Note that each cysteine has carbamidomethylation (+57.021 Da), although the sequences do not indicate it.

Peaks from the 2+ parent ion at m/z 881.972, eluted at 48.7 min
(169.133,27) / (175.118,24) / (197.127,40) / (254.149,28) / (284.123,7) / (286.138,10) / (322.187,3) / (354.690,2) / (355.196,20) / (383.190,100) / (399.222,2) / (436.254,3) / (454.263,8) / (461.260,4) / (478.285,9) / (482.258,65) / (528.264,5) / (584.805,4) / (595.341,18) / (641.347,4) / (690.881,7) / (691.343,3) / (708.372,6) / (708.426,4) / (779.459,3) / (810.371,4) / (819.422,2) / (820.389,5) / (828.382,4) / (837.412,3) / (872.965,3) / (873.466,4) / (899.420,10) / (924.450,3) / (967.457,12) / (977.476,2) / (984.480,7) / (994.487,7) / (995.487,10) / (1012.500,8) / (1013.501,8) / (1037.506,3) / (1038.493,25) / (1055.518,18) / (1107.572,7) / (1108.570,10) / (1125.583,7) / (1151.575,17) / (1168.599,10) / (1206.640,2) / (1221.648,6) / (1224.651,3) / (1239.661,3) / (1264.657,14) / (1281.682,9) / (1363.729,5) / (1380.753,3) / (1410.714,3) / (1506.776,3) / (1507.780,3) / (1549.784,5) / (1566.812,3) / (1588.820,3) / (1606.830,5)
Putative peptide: (+26)-VAGEVLIAFETEFRR
Chance of being right: 90%
Modified residues: an acetaldehyde adduct on the N-terminus | Matched intensity: 82% | Cleavages seen: 12 of 14 | From protein: Small ribosomal subunit protein bS6 (rpsF, A5FE77) | Measured neutral mass: 1761.929 Da | Residues the ladder does not order: T11-E12, F13-R14
Identified fragments:
(169.133,27) a2 / (175.118,24) y1 / (197.127,40) b2 / (254.149,28) b3 / (284.123,7) none / (286.138,10) internal GEV / (322.187,3) none / (354.690,2) none / (355.196,20) a4 / (383.190,100) b4 / (399.222,2) internal GEVL / (436.254,3) none / (454.263,8) a5 / (461.260,4) y3-NH3 / (478.285,9) y3 / (482.258,65) b5 / (528.264,5) y8 2+ / (584.805,4) y9 2+ / (595.341,18) b6 / (641.347,4) y10 2+ / (690.881,7) y11 2+ / (691.343,3) y5-NH3 / (708.372,6) y5 / (708.426,4) b7 / (779.459,3) b8 / (810.371,4) none / (819.422,2) y14 2+ / (820.389,5) y6-NH3 / (828.382,4) none / (837.412,3) y6 / (872.965,3) precursor-H2O 2+ / (873.466,4) precursor-NH3 2+ / (899.420,10) none / (924.450,3) none / (967.457,12) y7-NH3 / (977.476,2) none / (984.480,7) y7 / (994.487,7) none / (995.487,10) none / (1012.500,8) none / (1013.501,8) none / (1037.506,3) y8-H2O / (1038.493,25) y8-NH3 / (1055.518,18) y8 / (1107.572,7) none / (1108.570,10) none / (1125.583,7) none / (1151.575,17) y9-NH3 / (1168.599,10) y9 / (1206.640,2) none / (1221.648,6) none / (1224.651,3) none / (1239.661,3) none / (1264.657,14) y10-NH3 / (1281.682,9) y10 / (1363.729,5) y11-NH3 / (1380.753,3) y11 / (1410.714,3) none / (1506.776,3) none / (1507.780,3) none / (1549.784,5) y13-NH3 / (1566.812,3) y13 / (1588.820,3) b14 / (1606.830,5) none

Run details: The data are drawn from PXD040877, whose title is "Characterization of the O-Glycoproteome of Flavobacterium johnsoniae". Source organism: Flavobacterium johnsoniae UW101. Conditions of this sample: strain: UW101; material: soluble fraction; extract: SDS-PAGE gel bands, trypsin digest. Peptides were produced with trypsin as the protease. Which instrument? Orbitrap Fusion Lumos.